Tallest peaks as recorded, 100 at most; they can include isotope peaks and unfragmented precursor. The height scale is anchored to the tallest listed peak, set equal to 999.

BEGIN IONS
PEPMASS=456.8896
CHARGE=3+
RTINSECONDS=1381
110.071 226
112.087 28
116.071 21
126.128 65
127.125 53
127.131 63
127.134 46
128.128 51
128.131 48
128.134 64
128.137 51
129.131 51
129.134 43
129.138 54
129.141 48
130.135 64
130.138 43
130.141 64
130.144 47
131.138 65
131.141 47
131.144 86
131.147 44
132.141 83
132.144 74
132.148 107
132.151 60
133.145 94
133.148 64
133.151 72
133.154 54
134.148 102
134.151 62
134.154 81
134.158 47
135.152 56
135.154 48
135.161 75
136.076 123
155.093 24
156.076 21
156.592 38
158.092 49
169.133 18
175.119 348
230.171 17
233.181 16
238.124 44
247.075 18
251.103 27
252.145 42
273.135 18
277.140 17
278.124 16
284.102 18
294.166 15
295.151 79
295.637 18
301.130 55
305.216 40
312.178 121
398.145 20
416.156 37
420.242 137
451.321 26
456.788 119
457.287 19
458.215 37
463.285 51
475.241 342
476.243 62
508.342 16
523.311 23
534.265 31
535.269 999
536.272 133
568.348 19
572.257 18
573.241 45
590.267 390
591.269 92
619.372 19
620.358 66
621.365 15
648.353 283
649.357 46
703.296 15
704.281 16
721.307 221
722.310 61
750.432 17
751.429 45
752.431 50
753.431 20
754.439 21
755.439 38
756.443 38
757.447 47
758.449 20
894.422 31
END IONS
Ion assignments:
175.119  y1
312.178  y2
156.592  y2 2+
475.241  y3
238.124  y3 2+
590.267  y4
295.637  y4 2+
721.307  y5
420.242  b1
535.269  b2
648.353  b3
894.422  b5
158.092  y1-NH3
294.166  y2-H2O
295.151  y2-NH3
572.257  y4-H2O
573.241  y4-NH3
703.296  y5-H2O
704.281  y5-NH3
620.358  a3
247.075  MD internal
273.135  YH-CO internal
301.130  YH internal
416.156  DYH internal
110.071  immonium H
112.087  immonium R-NH3
136.076  immonium Y
305.216  whole tag
126.128  reporter
127.125  reporter
127.131  reporter
127.134  reporter
128.128  reporter
128.131  reporter
128.134  reporter
128.137  reporter
129.131  reporter
129.134  reporter
129.138  reporter
129.141  reporter
130.135  reporter
130.138  reporter
130.141  reporter
130.144  reporter
131.138  reporter
131.141  reporter
131.144  reporter
131.147  reporter
132.141  reporter
132.144  reporter
132.148  reporter
132.151  reporter
133.145  reporter
133.148  reporter
133.151  reporter
133.154  reporter
134.148  reporter
134.151  reporter
134.154  reporter
134.158  reporter
135.152  reporter
135.154  reporter
135.161  reporter
476.243  y3 13C
536.272  b2 13C
591.269  y4 13C
621.365  a3 13C
649.357  b3 13C
722.310  y5 13C
Sequence: [TMTpro]-DDLMDYHR
P(correct): 99%
Mods: a TMTpro tag on the N-terminus
Calculated monoisotopic mass: 1367.6464 Da
Intensity explained: 88%
Protein: Pleckstrin homology-like domain family B member 2 (PHLDB2, Q86SQ0)
Residues: 423-430
Measured neutral mass: 1367.647 Da
Residues whose order the peaks leave open: none

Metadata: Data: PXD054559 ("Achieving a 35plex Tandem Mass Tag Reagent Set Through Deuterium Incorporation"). Material from Homo sapiens was analysed. Sample details: material: cells. Cleavage enzyme: trypsin. Ions fragmented via HCD.